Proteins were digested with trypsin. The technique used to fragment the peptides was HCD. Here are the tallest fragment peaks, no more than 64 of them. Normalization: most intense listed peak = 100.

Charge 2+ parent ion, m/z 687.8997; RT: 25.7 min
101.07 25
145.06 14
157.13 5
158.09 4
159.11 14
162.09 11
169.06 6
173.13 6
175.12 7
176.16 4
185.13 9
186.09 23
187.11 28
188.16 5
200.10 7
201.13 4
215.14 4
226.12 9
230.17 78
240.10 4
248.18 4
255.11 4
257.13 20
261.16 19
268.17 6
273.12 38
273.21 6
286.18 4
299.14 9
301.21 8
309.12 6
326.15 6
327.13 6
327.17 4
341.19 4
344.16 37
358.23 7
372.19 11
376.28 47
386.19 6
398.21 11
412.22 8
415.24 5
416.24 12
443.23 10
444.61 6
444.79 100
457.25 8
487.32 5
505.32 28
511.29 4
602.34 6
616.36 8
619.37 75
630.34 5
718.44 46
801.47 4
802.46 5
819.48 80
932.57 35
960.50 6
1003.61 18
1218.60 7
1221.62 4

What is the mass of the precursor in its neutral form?
Evaluating 2 × (m/z − 1.00728) gives 1373.785 Da.

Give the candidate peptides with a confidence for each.
VSGQALTVNEK[TMT6plex]
Confidence in the match: near certain

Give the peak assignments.
- 376.28: y1
- 505.32: y2
- 619.37: y3
- 718.44: y4
- 819.48: y5
- 932.57: y6
- 1003.61: y7
- 187.11: b2
- 372.19: b4
- 443.23: b5
- 487.32: y2-H2O
- 602.34: y3-NH3
- 801.47: y5-H2O
- 802.46: y5-NH3
- 226.12: b3-H2O
- 159.11: a2
- 415.24: a5
- 145.06: int(SG)
- 157.13: int(AL-CO)
- 158.09: int(GQ-CO)
- 173.13: int(TV-CO)
- 185.13: int(AL)
- 186.09: int(GQ)
- 200.10: int(QA)
- 201.13: int(TV)
- 215.14: int(LT)
- 255.11: int(SGQ-H2O)
- 257.13: int(GQA)
- 268.17: int(ALT-H2O)
- 273.12: int(SGQ)
- 286.18: int(ALT)
- 344.16: int(SGQA)
- 101.07: imm(Q)
- 230.17: whole tag